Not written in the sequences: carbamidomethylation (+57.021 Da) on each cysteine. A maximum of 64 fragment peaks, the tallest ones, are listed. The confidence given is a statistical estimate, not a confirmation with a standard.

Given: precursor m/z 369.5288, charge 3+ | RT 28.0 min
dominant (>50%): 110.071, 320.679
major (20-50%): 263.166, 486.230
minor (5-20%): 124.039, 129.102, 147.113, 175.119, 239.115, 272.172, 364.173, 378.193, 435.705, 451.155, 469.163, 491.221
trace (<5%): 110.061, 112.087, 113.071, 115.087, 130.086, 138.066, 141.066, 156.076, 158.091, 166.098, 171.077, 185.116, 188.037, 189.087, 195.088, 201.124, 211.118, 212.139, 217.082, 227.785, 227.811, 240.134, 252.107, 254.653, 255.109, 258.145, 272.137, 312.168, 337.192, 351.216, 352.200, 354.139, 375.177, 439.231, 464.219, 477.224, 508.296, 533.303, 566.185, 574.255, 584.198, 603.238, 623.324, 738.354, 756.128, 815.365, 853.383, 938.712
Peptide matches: {"HLESRDPPR": "fairly confident, 90%"}
Theoretical neutral mass: 1105.5629 Da
Matched intensity: 45%
Protein: Polycomb protein SCMH1 (Scmh1, Q8K214)
Precursor neutral mass: 1105.565 Da
Annotated peaks:
y1 175.119
y2 272.172
y3²⁺ 185.116
y5²⁺ 320.679
b5 623.324
b5²⁺ 312.168
b6 738.354
y1-NH3 158.091
y3-H2O 351.216
a3 352.200
int. ES-CO 189.087
int. ES 217.082
int. RD 272.137
H immonium 110.071
R-NH3 immonium 112.087

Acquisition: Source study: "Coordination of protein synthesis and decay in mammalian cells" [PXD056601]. In terms of species, the sample is from Mus musculus. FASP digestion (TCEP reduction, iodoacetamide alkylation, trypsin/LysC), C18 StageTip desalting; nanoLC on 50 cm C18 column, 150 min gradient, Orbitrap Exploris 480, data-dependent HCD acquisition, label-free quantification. Enzyme used for proteolysis: trypsin. Instrument and fragmentation method: Orbitrap Exploris 480, HCD.